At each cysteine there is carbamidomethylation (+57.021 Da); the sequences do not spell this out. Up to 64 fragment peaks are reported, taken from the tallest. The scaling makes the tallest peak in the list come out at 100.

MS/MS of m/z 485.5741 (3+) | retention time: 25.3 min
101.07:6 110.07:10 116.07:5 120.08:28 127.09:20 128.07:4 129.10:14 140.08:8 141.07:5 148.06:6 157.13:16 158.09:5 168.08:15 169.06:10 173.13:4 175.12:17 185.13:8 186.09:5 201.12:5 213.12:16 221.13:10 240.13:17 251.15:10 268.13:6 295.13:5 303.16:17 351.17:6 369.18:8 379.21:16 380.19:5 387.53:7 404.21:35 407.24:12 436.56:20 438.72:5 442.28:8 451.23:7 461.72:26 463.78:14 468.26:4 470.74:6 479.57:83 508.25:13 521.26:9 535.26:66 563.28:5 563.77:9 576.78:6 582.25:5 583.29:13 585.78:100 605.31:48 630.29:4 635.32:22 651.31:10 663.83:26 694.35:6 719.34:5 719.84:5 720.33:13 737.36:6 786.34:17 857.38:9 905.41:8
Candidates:
1. QGVTFDRAERFE (prob. 0.99)
Elemental formula: C63H95N19O21
Explained intensity: 53%
Backbone bonds with an ion: 10 of 11
Neutral mass: 1453.700 Da
Residues whose order the peaks leave open: A8-E9
Peak assignments: a1 = 101.07 | Imm-F = 120.08 | y1 = 148.06 | a2 = 158.09 | b2-18 = 168.08 | b2-17 = 169.06 | int. VT-28 = 173.13 | b2 = 186.09 | int. VT = 201.12 | b3-17 = 268.13 | y2 = 295.13 | b4-17 = 369.18 | y6^2 = 404.21 | y3 = 451.23 | y7^2 = 461.72 | parent-18^3 = 479.57 | y8^2 = 535.26 | y9-18^2 = 576.78 | y9^2 = 585.78 | b6-18 = 630.29 | y10^2 = 635.32 | y5 = 651.31 | y11^2 = 663.83 | y7-17 = 905.41

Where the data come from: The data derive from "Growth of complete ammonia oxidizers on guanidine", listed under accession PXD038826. Derived from Candidatus Nitrospira inopinata. Proteomics of the comammox bacterium Nitrospira inopinata grown on guanidine or ammonium as sole substrate. The design compares protein expression between the two substrate treatments, with replicate cultures. Digestion of the proteins employed trypsin. For these measurements the instrument was Q Exactive HF and fragmentation was done by HCD.